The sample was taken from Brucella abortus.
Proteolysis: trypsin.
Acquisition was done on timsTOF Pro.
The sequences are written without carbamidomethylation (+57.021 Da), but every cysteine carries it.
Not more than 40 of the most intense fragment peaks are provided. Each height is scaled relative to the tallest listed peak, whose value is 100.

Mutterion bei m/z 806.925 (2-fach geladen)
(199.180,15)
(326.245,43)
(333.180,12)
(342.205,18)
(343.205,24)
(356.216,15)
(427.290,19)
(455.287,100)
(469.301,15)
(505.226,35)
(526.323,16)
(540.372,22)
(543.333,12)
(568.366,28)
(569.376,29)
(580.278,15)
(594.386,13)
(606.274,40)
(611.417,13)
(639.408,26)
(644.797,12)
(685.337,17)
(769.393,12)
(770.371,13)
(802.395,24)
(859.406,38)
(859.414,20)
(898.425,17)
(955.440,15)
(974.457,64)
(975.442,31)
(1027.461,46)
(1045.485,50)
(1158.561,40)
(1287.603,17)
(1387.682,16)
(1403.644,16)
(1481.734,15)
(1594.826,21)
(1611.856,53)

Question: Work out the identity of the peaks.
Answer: y3 +ADK 333.18, y5 +GD 505.23, y6 +T 606.27, y8 +PV 802.40, y9 +G 859.41, y10 +N[+0.9840] 974.46, y11 +A 1045.49, y12 +L 1158.56, y13 +E 1287.60, b3 +LIV 326.25, b4 +E 455.29, b5 +L 568.37, b6 +A 639.41, y11-H2O 1027.46, y14-NH3++ 685.34, y15-H2O 1481.73, a2 199.18, a4 427.29, a6 611.42, int. IVE 342.21

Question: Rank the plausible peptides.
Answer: LIVELAN[+0.9840]GPVTGDADK
Conf.: very high

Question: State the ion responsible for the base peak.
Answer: mz=455.287; ion=b4; description=the first 4 residues (LIVE), charge 1+